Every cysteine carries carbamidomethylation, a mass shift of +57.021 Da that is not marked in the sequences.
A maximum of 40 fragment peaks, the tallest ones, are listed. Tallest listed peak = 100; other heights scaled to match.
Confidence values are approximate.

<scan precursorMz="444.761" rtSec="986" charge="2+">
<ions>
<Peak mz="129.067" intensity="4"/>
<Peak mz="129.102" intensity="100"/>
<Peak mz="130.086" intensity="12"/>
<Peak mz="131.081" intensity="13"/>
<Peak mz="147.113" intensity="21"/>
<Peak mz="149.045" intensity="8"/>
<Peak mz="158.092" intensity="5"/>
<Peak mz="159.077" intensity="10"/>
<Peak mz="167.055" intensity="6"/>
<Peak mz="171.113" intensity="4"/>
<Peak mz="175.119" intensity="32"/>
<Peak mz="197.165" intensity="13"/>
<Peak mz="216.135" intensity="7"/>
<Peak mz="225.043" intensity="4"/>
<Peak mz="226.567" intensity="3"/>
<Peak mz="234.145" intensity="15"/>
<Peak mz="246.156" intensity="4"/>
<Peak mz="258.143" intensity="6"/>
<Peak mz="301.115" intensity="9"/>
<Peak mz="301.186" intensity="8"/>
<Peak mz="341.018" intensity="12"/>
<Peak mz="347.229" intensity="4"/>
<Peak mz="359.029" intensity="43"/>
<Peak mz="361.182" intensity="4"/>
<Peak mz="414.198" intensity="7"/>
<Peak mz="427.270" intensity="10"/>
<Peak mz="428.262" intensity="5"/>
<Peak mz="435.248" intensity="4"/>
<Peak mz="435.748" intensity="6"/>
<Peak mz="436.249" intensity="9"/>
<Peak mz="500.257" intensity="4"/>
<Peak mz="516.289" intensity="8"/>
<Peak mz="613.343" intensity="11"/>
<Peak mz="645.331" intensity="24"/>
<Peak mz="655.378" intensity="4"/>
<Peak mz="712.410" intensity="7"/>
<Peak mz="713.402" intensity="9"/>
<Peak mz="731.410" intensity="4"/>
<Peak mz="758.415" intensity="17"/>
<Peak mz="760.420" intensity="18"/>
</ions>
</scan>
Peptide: KLNDAISK, 99%
Modified residues: none
Formula: C38H69N11O13
Monoisotopic mass: 887.5076 Da
Matched intensity: 43%
Cleavages seen: 4 of 7
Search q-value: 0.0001
Species: Fervidobacterium pennivorans
Observed mass: 887.507 Da
Order not fixed by the main ion series: L2-A5
Marked peaks: y1-H2O 129.102 | y1-NH3 130.086 | y1 147.113 | y2-H2O 216.135 | y2 234.145 | y5-H2O(2+) 258.143 | internal NDA 301.115 | y3 347.229 | internal LNDA 414.198 | prec-NH3(2+) 436.249 | b6 655.378 | y7 760.420

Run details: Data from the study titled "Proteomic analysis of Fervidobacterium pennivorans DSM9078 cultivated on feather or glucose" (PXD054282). Sample species: Fervidobacterium pennivorans DSM 9078. Experimental condition: strain: DSM 9078; genome: CP003260. Protein cleavage by trypsin. Data were collected on Orbitrap Exploris 480.